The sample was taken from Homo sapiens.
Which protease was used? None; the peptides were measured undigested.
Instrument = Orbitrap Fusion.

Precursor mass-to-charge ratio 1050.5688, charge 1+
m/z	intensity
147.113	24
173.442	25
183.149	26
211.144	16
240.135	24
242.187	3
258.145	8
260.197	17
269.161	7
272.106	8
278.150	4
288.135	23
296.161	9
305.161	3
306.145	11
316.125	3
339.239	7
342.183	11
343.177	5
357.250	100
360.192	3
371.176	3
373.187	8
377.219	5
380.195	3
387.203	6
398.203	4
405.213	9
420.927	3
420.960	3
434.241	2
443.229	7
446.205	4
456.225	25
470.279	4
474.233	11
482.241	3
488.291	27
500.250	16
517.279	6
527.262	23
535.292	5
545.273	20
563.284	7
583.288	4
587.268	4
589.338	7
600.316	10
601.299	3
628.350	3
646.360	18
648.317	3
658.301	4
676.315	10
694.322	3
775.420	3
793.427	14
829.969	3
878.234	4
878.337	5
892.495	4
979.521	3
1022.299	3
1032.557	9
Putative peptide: ASVFGTMPLK - 0.99
Modifications: none
Calculated mass: 1049.5580 Da
Precursor error: +3.4 ppm
Matched intensity: 59%
Bond coverage: 9 of 9
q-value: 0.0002
Source protein: Exostosin-2 (EXT2, Q93063)
Residues: 681-690
Measured neutral mass: 1049.562 Da
Stretches of unproven order: none
Labelled peaks:
mz,ion
147.11,y(1)
183.15,internal-PL-CO
211.14,internal-PL
242.19,y(2)-H2O
258.15,b(3)
260.20,y(2)
288.14,internal-FGT-H2O
306.15,internal-FGT
339.24,y(3)-H2O
342.18,internal-MPL
357.25,y(3)
377.22,a(4)
405.21,b(4)
470.28,y(4)-H2O
488.29,y(4)
545.27,b(6)-H2O
563.28,b(6)
589.34,y(5)
628.35,y(6)-H2O
646.36,y(6)
676.32,b(7)-H2O
694.32,b(7)
775.42,y(7)-H2O
793.43,y(7)
892.50,y(8)
979.52,y(9)
1032.56,p-H2O